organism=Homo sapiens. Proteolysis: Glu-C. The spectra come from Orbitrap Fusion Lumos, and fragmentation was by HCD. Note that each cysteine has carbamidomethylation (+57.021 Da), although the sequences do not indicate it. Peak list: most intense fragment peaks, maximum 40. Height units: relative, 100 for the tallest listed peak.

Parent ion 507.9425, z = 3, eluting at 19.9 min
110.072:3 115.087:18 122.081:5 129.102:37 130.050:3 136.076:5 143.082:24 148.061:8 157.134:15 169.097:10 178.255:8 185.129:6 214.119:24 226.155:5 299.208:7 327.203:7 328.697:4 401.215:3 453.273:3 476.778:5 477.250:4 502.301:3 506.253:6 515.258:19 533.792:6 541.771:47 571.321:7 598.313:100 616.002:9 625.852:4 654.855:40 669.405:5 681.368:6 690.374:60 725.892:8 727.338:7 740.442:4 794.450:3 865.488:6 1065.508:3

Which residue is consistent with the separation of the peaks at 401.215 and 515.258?
Here the gap is 114.043, a match for asparagine (N) with its residue mass of 114.043.

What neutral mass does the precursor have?
1520.806 Da, i.e. (m/z − 1.00728) × 3.

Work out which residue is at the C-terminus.
The residue is glutamate (E).

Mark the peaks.
148.061 y1 | 401.215 y3 | 515.258 y4 | 727.338 y6 | 506.253 y8++ | 541.771 y9++ | 598.313 y10++ | 654.855 y11++ | 690.374 y12++ | 725.892 y13++ | 143.082 b2 | 214.119 b3 | 327.203 b4 | 130.050 y1-H2O | 1065.508 y9-NH3 | 681.368 y12-H2O++ | 115.087 a2 | 299.208 a4 | 157.134 int AI-CO | 185.129 int AI

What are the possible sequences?
AAAIIAQRPDNPRE
Match probability: 99%

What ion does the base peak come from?
The signal at m/z 598.313 is annotated y10++: the last 10 residues (IAQRPDNPRE), charge 2+.

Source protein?
Drebrin (DBN1, Q16643), residues 279 to 292.

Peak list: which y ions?
y1, y3, y4, y6, y8, y9, y10, y11, y12 and y13.